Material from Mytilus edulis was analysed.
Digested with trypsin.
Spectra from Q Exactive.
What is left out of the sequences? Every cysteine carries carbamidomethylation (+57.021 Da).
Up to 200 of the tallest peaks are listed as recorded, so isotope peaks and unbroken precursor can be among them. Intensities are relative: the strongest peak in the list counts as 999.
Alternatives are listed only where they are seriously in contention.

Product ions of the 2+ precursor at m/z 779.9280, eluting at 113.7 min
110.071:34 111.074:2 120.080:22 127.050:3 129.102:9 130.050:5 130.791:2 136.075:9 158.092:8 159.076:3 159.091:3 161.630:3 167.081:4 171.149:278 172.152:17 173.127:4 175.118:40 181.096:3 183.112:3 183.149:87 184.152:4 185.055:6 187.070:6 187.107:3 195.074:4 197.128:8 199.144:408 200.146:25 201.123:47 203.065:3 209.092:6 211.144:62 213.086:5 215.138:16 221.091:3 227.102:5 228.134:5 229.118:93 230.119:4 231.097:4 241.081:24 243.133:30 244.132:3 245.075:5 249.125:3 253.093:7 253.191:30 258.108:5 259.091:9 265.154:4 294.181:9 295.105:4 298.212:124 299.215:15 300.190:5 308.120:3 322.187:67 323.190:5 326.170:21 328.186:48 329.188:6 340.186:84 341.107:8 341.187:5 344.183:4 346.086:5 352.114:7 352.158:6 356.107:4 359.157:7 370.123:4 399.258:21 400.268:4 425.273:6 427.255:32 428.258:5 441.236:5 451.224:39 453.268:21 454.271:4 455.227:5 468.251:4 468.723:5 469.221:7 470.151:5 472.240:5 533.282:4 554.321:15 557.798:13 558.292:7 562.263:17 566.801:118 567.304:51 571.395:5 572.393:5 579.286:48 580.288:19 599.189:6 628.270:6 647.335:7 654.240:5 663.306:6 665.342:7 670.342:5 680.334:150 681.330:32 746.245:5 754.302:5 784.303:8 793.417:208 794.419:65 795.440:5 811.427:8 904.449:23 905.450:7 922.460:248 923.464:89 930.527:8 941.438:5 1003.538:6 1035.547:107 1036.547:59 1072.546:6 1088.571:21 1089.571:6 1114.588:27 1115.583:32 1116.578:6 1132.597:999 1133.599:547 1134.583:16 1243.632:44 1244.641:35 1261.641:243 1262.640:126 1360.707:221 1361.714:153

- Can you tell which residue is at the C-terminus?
  R = arginine.

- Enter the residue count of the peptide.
  The peptide is 13 residues long.

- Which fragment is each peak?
  m/z 175.118: y1 +R
m/z 322.187: y2 +F
m/z 451.224: y3 +E
m/z 579.286: y4 +Q
m/z 680.334: y5 +T
m/z 793.417: y6 +L
m/z 922.460: y7 +E
m/z 1035.547: y8 +L
m/z 1132.597: y9 +P
m/z 566.801: y9++
m/z 1261.641: y10 +E
m/z 1360.707: y11 +V
m/z 199.144: b2 +VV
m/z 298.212: b3 +V
m/z 427.255: b4 +E
m/z 158.092: y1-NH3
m/z 562.263: y4-NH3
m/z 663.306: y5-NH3
m/z 904.449: y7-H2O
m/z 1114.588: y9-H2O
m/z 557.798: y9-H2O++
m/z 558.292: y9-NH3++
m/z 1243.632: y10-H2O
m/z 171.149: a2
m/z 399.258: a4
m/z 183.149: int PL-CO
m/z 197.128: int LT-H2O
m/z 201.123: int VE-CO
m/z 209.092: int EP-H2O
m/z 211.144: int PL
m/z 215.138: int LT
m/z 227.102: int EP
m/z 229.118: int VE
m/z 243.133: int LE
m/z 258.108: int QE
m/z 326.170: int VEP
m/z 328.186: int VVE
m/z 340.186: int EPL
m/z 344.183: int ELT
m/z 359.157: int TQE
m/z 453.268: int PLEL
m/z 472.240: int ELTQ
m/z 554.321: int PLELT
m/z 120.080: Imm-F
m/z 172.152: a2 isotope
m/z 184.152: int PL-CO isotope
m/z 200.146: b2 isotope
m/z 230.119: int VE isotope
m/z 299.215: b3 isotope
m/z 323.190: y2 isotope
m/z 329.188: int VVE isotope
m/z 341.187: int EPL isotope
m/z 428.258: b4 isotope
m/z 454.271: int PLEL isotope
m/z 567.304: y9++ isotope
m/z 580.288: y4 isotope
m/z 794.419: y6 isotope
m/z 905.450: y7-H2O isotope
m/z 923.464: y7 isotope
m/z 1036.547: y8 isotope
m/z 1115.583: y9-H2O isotope
m/z 1116.578: y9-H2O 2nd isotope
m/z 1133.599: y9 isotope
m/z 1244.641: y10-H2O isotope
m/z 1262.640: y10 isotope
m/z 1361.714: y11 isotope

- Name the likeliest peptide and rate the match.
  VVVEPLELTQEFR
Assignment confidence: confident, 99%
Other possibilities: none close

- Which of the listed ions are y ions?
  y1, y2, y3, y4, y5, y6, y7, y8, y9, y10 and y11.

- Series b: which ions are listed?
  b2, b3 and b4.

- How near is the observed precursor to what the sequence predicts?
  m/z calculated: 779.9274. Resulting error: +0.8 ppm.

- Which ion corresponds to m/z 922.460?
  m/z 922.460 represents y7, namely the last 7 residues (ELTQEFR), charge 1+.